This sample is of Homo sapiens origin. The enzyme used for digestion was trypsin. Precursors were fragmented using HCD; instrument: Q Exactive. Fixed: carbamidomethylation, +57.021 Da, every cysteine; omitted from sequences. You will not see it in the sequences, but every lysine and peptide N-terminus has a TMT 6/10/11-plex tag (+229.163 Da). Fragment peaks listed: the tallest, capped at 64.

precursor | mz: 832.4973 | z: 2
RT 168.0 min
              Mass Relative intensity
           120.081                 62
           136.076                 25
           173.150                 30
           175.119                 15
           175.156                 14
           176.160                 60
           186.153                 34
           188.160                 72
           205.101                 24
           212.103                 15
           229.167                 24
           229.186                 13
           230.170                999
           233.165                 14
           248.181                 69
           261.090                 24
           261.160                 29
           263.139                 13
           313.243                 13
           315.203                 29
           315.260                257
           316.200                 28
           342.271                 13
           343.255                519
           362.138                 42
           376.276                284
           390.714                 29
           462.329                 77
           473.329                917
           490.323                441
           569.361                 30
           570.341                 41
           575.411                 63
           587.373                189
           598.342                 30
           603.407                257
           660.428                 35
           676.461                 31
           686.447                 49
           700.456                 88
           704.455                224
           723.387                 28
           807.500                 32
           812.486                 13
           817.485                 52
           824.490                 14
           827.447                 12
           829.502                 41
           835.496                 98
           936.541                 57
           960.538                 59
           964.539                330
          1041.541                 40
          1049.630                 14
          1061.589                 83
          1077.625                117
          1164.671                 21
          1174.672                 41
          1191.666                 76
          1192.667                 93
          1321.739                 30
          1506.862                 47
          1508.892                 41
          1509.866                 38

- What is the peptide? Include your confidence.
  LFLTMEINPK
Confidence in the match: 99%
Runners-up: none

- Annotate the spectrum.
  [(120.081, "imm. F"), (212.103, "internal NP"), (230.170, "cleaved tag"), (233.165, "internal FL-CO"), (261.090, "internal ME"), (261.160, "internal FL"), (315.260, "a1"), (343.255, "b1"), (362.138, "internal TME"), (376.276, "y1"), (462.329, "a2"), (473.329, "y2"), (490.323, "b2"), (569.361, "y3-H2O"), (570.341, "y3-NH3"), (575.411, "a3"), (587.373, "y3"), (603.407, "b3"), (676.461, "a4"), (686.447, "b4-H2O"), (700.456, "y4"), (704.455, "b4"), (807.500, "a5"), (817.485, "b5-H2O"), (829.502, "y5"), (835.496, "b5"), (936.541, "a6"), (960.538, "y6"), (964.539, "b6"), (1049.630, "a7"), (1061.589, "y7"), (1077.625, "b7"), (1174.672, "y8"), (1191.666, "b8"), (1192.667, "b8 isotope"), (1321.739, "y9")]

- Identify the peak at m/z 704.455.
  Peak m/z 704.455 -> b4: the first 4 residues (LFLT), charge 1+.

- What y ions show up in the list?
  y1, y2, y3, y4, y5, y6, y7, y8 and y9.

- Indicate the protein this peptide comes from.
  Cytoplasmic dynein 1 heavy chain 1 (DYNC1H1, Q14204), residues 4124 to 4133.